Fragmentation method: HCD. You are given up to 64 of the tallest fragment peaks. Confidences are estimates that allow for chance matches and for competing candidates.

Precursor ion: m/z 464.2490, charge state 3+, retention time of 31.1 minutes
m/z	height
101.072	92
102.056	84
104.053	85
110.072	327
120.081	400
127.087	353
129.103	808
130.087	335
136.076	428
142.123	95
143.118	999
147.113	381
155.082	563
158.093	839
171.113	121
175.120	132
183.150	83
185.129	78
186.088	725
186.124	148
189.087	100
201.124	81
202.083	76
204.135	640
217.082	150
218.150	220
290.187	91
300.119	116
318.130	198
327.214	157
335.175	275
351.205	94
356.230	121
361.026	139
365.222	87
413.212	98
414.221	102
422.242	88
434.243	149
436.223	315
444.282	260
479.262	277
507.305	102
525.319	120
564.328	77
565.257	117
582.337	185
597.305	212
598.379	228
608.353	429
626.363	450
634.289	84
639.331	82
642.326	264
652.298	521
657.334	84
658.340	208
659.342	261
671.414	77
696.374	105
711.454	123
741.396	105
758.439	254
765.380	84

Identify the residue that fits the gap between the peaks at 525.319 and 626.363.
Between the peaks lies a gap of 101.044, matching threonine (T), for which the residue mass is 101.048.

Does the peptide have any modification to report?
No modifications to list.

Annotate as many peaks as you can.
147.113 (y1+), 204.135 (y2+), 335.175 (y3+), 436.223 (y4+), 652.298 (y6+), 765.380 (y7+), 639.331 (y12++), 171.113 (b2+), 327.214 (b3+), 525.319 (b5+), 626.363 (b6+), 129.103 (y1-H2O+), 130.087 (y1-NH3+), 186.124 (y2-H2O+), 634.289 (y6-H2O+), 507.305 (b5-H2O+), 608.353 (b6-H2O+), 143.118 (a2+), 300.119 (int SET-H2O), 318.130 (int SET), 102.056 (immonium E), 104.053 (immonium M)

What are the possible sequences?
LGRPTTLSETMGK - 99%

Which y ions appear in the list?
y1, y2, y3, y4, y6, y7 and y12.

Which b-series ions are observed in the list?
b2, b3, b5 and b6.

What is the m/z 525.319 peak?
mz=525.319; ion=b5+; description=the first 5 residues (LGRPT), charge 1+

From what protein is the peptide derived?
UDP-glucuronosyltransferase 2B7 (UGT2B7, P16662), residues 240 to 252.